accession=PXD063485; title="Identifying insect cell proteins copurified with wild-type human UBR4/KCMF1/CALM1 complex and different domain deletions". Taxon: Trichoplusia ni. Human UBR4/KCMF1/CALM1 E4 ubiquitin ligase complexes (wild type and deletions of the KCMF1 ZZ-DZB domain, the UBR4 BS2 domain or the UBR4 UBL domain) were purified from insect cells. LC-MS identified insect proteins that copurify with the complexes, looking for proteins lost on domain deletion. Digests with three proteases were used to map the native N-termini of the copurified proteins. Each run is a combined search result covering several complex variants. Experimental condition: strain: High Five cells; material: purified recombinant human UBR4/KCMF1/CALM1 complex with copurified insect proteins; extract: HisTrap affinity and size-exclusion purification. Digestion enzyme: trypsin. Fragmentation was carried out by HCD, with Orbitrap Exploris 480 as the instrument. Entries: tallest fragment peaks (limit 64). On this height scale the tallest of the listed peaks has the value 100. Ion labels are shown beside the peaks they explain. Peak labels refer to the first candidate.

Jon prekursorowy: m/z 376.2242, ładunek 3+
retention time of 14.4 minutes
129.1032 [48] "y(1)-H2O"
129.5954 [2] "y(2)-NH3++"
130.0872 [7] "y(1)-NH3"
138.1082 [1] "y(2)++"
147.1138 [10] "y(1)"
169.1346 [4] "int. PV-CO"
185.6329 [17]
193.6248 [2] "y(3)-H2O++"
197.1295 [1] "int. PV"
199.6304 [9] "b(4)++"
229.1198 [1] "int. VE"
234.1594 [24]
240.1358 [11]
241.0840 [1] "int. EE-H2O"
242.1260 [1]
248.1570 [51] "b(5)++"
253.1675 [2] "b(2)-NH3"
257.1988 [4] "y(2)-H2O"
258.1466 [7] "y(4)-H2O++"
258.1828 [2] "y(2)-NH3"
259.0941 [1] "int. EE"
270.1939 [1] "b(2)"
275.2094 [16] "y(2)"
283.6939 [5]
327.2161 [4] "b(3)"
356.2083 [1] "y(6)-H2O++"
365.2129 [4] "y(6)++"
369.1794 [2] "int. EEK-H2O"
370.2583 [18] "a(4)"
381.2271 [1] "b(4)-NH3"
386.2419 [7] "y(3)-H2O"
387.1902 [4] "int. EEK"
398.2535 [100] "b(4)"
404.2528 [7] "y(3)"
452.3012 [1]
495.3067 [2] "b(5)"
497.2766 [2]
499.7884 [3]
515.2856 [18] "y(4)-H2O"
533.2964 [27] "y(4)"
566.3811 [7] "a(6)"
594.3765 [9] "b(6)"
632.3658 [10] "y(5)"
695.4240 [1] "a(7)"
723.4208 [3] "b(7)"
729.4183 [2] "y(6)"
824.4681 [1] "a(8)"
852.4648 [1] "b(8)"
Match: LRGAPVEEKK
Match confidence: 99%
Mods: none; Calculated monoisotopic mass: 1125.6506 Da; Precursor error: +0.1 ppm; Cleavages seen: 8 of 9; Source protein: RE1-silencing transcription factor-like isoform X4 (LOC113493546, A0A7E5VGK3); Taxon: Trichoplusia ni; Neutral mass: 1125.651 Da; Stretches of unproven order: L1-R2